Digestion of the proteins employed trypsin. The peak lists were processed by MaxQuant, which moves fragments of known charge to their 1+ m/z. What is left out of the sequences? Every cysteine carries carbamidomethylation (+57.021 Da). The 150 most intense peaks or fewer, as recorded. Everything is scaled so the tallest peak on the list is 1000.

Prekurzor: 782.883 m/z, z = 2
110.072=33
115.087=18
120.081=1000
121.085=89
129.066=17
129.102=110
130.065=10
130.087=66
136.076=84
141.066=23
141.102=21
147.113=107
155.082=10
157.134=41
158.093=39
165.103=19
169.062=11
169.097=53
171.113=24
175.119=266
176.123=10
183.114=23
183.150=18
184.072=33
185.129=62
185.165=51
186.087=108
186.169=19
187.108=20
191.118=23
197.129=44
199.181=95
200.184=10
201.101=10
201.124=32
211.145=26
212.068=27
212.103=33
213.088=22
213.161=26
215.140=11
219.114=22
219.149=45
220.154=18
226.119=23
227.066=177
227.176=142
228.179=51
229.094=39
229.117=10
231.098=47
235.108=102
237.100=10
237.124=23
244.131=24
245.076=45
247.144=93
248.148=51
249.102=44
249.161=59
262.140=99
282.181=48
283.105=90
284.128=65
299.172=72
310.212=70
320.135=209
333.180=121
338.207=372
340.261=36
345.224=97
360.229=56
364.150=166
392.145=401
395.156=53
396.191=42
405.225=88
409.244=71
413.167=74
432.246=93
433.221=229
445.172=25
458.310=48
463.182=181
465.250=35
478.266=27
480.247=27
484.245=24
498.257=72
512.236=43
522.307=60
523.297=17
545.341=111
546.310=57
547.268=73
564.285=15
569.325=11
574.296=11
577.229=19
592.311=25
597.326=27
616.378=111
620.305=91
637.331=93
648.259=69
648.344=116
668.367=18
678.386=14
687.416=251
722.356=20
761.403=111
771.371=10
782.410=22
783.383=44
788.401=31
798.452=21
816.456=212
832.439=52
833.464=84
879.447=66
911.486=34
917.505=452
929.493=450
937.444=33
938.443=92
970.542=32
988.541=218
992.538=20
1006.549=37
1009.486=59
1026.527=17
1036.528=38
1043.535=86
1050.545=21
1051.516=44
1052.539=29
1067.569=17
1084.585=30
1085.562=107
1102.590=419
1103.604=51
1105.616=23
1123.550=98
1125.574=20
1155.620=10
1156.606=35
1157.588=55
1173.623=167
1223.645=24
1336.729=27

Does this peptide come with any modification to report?
Yes, as follows: acetylation on the N-terminus.

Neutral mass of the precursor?
Multiplying (m/z − 1.00728) by 2 gives a neutral mass of 1563.751 Da.

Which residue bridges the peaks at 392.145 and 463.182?
For a gap of 71.037, the match is alanine (A), with residue mass 71.037.

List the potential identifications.
(+42.01)-SDFANATEAASLAVR (99%)

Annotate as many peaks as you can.
120.081: Imm-F | 121.085: Imm-F M+1 | 157.134: internal-LA-CO | 158.093: y1-NH3 | 171.113: internal-AV | 175.119: y1 | 176.123: y1 M+1 | 183.114: internal-SL-H2O | 185.129: internal-LA | 186.087: internal-AN | 191.118: internal-FA-CO | 201.124: internal-SL | 213.088: internal-TE-H2O | 219.114: internal-FA | 227.066: b2-H2O | 231.098: internal-TE | 245.076: b2 | 345.224: y3 | 364.150: a3 | 392.145: b3 | 445.172: b4-H2O | 458.310: y4 | 463.182: b4 | 545.341: y5 | 577.229: b5 | 616.378: y6 | 648.259: b6 | 687.416: y7 | 798.452: y8-H2O | 816.456: y8 | 917.505: y9 | 988.541: y10 | 1085.562: y11-NH3 | 1102.590: y11 | 1155.620: y12-H2O | 1156.606: y12-NH3 | 1173.623: y12

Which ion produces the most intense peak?
At m/z 120.081 the ion is Imm-F, which denotes the immonium ion of phenylalanine.